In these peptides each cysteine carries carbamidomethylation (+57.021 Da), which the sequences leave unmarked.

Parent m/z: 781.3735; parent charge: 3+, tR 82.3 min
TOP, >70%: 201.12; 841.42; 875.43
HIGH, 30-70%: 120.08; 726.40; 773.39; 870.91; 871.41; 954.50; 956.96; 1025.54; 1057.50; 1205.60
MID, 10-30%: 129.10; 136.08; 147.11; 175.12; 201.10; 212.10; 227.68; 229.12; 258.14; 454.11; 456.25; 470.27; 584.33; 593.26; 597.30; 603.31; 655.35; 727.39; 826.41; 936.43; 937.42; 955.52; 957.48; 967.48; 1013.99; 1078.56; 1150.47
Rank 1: unknown
Precursor neutral mass: 2341.099 Da

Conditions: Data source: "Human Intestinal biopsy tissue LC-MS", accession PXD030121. Source organism: Homo sapiens. Experimental condition: material: colon biopsy tissue; clinical group: severe ulcerative colitis; treatment: none (no infliximab history). Digestion enzyme: trypsin. Data were collected with HCD fragmentation on Orbitrap Exploris 480.